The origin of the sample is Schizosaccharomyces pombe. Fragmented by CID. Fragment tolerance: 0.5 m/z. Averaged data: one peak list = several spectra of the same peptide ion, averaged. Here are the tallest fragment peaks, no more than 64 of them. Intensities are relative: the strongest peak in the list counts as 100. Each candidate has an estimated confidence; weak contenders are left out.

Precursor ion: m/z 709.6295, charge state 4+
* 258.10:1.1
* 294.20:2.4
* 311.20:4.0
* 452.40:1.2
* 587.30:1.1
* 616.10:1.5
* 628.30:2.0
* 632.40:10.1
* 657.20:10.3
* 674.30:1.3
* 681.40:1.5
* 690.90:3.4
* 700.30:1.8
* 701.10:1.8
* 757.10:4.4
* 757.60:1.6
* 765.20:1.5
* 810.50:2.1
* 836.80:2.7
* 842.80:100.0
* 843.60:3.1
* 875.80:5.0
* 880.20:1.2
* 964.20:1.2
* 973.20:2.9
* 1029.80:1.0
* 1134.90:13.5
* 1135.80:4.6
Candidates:
* NPVPC(+57.02)PLLGETEIGKPTEFKPEALAK [fairly high]
Formula: C128H207N31O39S | Cleavages seen: 4 of 25 | Protein match: Putative hydro-lyase C5H10.01 (SPAC5H10.01, Q09674) | Position in protein: 91-116 | Stretches of unproven order: N1-P2, P4-C5, P6-L8, G9-K26
Peak assignments:
mz,ion
294.20,b3-NH3+
311.20,b3+
842.80,y23+++
875.80,y24+++
973.20,y18++
1134.90,y21++